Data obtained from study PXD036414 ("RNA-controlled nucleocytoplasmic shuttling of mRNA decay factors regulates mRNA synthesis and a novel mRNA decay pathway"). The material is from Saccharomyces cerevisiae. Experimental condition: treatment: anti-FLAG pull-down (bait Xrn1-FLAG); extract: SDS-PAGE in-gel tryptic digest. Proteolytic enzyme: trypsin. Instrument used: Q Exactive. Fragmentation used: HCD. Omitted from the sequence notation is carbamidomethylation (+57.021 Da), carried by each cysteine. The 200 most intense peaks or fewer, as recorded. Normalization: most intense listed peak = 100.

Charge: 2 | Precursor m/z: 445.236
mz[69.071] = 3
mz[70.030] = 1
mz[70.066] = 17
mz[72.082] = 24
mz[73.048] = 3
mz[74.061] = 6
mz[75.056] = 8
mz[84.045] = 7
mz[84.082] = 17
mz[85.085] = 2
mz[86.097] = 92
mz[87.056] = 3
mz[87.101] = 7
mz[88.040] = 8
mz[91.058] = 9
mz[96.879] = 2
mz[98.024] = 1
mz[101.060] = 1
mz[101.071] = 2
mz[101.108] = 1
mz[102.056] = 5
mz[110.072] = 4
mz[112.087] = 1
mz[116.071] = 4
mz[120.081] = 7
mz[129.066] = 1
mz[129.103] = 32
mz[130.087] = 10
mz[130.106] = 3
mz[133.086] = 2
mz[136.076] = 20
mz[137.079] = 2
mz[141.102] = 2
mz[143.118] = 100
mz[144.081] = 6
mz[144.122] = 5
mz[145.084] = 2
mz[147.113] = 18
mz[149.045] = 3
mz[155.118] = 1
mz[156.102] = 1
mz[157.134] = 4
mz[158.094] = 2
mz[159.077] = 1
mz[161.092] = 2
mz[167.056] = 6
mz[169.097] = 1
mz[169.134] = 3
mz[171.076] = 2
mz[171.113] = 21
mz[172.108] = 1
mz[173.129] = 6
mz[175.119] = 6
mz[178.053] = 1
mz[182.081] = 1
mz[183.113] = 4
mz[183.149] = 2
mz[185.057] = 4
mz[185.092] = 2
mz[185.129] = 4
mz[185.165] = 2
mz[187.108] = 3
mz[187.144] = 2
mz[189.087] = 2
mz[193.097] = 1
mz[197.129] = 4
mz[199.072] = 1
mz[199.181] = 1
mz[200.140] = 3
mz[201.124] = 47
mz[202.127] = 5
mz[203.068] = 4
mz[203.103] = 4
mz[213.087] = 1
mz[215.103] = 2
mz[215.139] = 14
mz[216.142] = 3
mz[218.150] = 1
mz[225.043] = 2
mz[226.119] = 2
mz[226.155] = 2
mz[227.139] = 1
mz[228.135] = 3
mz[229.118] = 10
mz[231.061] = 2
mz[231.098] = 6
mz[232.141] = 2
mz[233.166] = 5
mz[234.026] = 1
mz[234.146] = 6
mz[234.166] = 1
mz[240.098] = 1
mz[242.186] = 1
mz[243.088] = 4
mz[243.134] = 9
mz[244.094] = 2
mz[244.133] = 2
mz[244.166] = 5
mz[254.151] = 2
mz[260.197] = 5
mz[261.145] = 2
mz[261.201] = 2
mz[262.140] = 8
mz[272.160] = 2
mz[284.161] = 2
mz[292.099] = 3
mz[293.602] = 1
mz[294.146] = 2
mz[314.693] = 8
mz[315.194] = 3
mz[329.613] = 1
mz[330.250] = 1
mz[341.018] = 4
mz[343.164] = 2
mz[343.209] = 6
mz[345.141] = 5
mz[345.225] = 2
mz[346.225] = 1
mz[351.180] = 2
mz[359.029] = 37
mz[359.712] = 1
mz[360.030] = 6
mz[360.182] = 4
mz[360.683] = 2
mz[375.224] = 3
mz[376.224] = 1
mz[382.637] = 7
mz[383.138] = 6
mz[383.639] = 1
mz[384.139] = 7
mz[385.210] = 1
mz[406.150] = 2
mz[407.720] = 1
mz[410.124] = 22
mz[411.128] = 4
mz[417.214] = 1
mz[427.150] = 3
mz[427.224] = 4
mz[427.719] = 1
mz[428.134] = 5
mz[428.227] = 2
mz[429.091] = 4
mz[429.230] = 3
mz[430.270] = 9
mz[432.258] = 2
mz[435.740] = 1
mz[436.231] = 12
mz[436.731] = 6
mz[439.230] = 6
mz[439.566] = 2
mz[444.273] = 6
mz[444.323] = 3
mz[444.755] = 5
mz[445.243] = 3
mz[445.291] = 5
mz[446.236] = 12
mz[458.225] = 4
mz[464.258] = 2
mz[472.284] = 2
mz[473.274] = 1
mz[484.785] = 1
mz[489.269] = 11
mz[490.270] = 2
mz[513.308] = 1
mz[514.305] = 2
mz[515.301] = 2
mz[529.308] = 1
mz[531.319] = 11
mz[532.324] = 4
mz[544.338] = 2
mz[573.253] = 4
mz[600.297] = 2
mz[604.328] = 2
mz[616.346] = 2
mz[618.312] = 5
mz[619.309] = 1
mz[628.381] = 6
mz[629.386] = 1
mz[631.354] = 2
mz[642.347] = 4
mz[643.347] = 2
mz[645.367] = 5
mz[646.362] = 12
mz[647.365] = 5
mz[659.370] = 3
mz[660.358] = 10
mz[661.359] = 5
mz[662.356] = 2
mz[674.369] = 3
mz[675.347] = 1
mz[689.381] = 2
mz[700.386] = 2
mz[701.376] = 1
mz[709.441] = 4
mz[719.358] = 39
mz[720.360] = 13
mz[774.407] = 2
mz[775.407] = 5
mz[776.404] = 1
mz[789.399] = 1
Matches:
1. GITENLDK (confidence 99%)
Explained intensity: 41% | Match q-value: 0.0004 | Protein: Dihydroxyacetone kinase 1 (DAK1, P54838) | Location: 428-435 | Protein's organism: Saccharomyces cerevisiae | Observed mass: 888.457 Da
Peak annotations: 74.06 is immonium T, 84.05 is immonium E-H2O, 84.08 is immonium K-NH3, 85.09 is immonium K-NH3+i, 86.10 is immonium L/I, 87.06 is immonium N, 87.10 is immonium L/I+i, 88.04 is immonium D, 101.11 is immonium K, 102.06 is immonium E, 129.10 is y1-H2O, 130.09 is y1-NH3, 130.11 is y1-H2O+i, 143.12 is a2, 144.12 is a2+i, 147.11 is y1, 171.11 is b2, 244.17 is a3, 254.15 is b3-H2O, 262.14 is y2, 272.16 is b3, 343.16 is internal-NLD, 345.14 is internal-TEN, 351.18 is y6-H2O²⁺, 360.18 is y6²⁺, 360.68 is y6²⁺+i, 375.22 is y3, 376.22 is y3+i, 407.72 is y7-H2O²⁺, 436.23 is parent-H2O²⁺, 436.73 is parent-H2O²⁺+i, 458.23 is internal-ITEN, 489.27 is y4, 490.27 is y4+i, 600.30 is y5-H2O, 618.31 is y5, 619.31 is y5+i, 719.36 is y6, 720.36 is y6+i